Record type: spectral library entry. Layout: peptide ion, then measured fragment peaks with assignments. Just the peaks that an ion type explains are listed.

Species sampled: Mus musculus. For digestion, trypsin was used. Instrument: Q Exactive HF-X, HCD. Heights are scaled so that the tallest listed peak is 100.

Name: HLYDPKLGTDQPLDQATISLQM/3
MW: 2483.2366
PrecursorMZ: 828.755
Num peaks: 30
101.071 25 imm. Q
110.072 19 imm. H
136.076 74 imm. Y
150.058 14 y1
223.156 16 a2
251.150 46 b2
260.106 63 y2-H2O
261.089 51 y2-NH3
278.117 55 y2
326.170 9 PLD internal
329.183 15 SLQ internal
392.181 17 LYD internal
414.214 9 b3
454.229 10 DQPL internal
478.233 9 y4
529.241 100 b4
626.309 16 b11-NH3 2+
634.819 19 b11 2+
739.888 18 b13 2+
740.391 21 b13 2+ M+1
797.399 31 b14 2+
861.431 24 b15 2+
888.442 10 b16-NH3 2+
896.950 35 b16 2+
938.466 43 b17-H2O 2+
947.472 24 b17 2+
995.505 13 b18-NH3 2+
1038.529 21 b19-H2O 2+
1047.534 11 b19 2+
1268.633 10 b11
Certainty: 0.99

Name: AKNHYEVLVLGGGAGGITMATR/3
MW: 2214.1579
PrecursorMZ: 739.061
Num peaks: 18
102.056 9 imm. E
110.072 23 imm. H
136.076 52 imm. Y
175.120 23 y1
243.109 31 GGGA internal
478.254 45 b8 2+
527.788 34 b9 2+
579.294 30 y5
692.380 9 y6
749.396 22 y7
806.420 66 y8
877.453 15 y9
934.487 24 y10
955.502 28 b8
991.505 33 y11
1048.521 100 y12
1054.574 31 b9
1161.603 26 y13
Certainty: 0.98